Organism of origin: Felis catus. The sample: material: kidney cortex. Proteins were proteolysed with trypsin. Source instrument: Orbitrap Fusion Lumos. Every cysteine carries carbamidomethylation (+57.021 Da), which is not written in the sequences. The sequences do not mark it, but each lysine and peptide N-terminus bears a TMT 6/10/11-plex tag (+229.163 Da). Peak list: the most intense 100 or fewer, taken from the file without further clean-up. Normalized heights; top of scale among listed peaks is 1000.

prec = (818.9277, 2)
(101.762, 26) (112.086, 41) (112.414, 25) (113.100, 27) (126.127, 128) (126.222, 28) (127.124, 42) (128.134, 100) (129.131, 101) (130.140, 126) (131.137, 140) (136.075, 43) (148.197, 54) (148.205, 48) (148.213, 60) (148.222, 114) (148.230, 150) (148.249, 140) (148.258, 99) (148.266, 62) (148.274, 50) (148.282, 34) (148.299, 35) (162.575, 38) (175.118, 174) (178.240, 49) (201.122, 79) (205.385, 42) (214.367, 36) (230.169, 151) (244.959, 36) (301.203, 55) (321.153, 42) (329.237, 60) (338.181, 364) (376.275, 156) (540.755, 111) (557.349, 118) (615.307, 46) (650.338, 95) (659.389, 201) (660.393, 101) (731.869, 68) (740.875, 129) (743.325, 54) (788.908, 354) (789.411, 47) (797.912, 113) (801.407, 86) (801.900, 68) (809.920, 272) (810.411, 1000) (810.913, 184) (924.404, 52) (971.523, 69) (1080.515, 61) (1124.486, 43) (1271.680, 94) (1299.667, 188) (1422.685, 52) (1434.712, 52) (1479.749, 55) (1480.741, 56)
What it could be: {"VLDREEQAEYR": "99%"}
Mods: only the fixed ones; Elemental formula: C67[13C]4H114N19[15N]O24; Calculated monoisotopic mass: 1635.8419 Da; Mass error: -0.7 ppm; Backbone bonds with an ion: 6 of 10; Neutral mass: 1635.841 Da; Order taken from the database: L2-D3, Q7-E9
Annotated peaks: y1 (175.118); y2 (338.181); y7 (924.404); y8++ (540.755); b1 (329.237); b3 (557.349); b6 (971.523); b9 (1299.667); b9++ (650.338); b10++ (731.869); y2-NH3 (321.153); a9 (1271.680); precursor-H2O++ (809.920); precursor-NH3++ (810.411); R-NH3 immonium (112.086); Y immonium (136.075); intact tag (230.169); reporter ion (126.127); reporter ion (127.124); reporter ion (128.134); reporter ion (129.131); reporter ion (130.140); reporter ion (131.137); precursor-NH3++ isotope (810.913)